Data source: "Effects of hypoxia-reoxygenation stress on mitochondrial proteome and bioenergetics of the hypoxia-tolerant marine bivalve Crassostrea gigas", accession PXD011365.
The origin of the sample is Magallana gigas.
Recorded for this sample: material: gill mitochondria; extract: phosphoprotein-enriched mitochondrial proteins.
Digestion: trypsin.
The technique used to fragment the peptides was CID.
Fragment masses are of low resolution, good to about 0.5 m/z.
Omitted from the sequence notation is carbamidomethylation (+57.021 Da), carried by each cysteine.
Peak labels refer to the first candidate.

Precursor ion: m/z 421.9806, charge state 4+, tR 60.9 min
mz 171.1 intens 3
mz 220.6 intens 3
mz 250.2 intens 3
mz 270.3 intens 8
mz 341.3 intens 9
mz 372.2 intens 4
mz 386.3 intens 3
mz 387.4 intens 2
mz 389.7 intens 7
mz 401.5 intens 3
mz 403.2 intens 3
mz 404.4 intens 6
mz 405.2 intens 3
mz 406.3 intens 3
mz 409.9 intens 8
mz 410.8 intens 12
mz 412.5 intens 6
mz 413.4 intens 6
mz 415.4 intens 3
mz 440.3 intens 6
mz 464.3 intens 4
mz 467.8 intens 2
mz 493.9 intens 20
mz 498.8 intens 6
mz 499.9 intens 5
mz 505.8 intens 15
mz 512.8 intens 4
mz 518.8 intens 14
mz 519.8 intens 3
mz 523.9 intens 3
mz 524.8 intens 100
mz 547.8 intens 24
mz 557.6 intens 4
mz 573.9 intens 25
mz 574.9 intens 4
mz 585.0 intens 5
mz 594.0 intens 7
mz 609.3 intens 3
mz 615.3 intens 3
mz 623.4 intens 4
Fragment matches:
341.3	y(3) +GHK
440.3	y(4) +V
270.3	y(5)²⁺ +V
594.0	y(10)²⁺
505.8	y(13)³⁺ +NTI
524.8	y(14)³⁺ +G
386.3	b(4)
573.9	b(10)²⁺
518.8	y(14)-H2O³⁺
Best match: IGNTIQKEFDVVGHK - 0.99
Modifications: none
Chemical formula: C75H121N21O23
Calculated mass: 1683.8944 Da
Share of listed intensity explained: 52%
Backbone bonds with an ion: 7 of 14
Measured neutral mass: 1683.893 Da